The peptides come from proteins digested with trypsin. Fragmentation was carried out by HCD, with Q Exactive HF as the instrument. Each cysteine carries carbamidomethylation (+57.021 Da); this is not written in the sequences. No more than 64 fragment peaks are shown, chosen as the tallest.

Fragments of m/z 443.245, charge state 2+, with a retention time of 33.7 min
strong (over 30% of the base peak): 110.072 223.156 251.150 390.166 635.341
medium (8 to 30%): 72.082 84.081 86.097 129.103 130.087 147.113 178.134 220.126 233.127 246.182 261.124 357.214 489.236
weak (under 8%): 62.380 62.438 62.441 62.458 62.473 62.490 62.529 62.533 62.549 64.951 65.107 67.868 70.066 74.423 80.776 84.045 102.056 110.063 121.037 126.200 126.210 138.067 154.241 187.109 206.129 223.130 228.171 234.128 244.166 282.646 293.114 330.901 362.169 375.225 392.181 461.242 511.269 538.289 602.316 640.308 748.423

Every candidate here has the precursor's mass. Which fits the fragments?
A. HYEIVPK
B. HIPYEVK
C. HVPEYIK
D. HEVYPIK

The peptide is HIPYEVK (B).

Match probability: 99%
Annotated peaks:
m/z 70.07: Imm-P
m/z 72.08: Imm-V
m/z 84.05: Imm-E-H2O
m/z 84.08: Imm-K-NH3
m/z 86.10: Imm-L/I
m/z 102.06: Imm-E
m/z 110.07: Imm-H
m/z 129.10: y1-H2O
m/z 130.09: y1-NH3
m/z 147.11: y1
m/z 223.16: a2
m/z 228.17: y2-H2O
m/z 233.13: internal-PY-CO
m/z 246.18: y2
m/z 251.15: b2
m/z 261.12: internal-PY
m/z 293.11: internal-YE
m/z 357.21: y3-H2O
m/z 375.23: y3
m/z 390.17: internal-PYE
m/z 392.18: internal-YEV
m/z 489.24: internal-PYEV
m/z 511.27: b4
m/z 538.29: y4
m/z 635.34: y5
m/z 640.31: b5
m/z 748.42: y6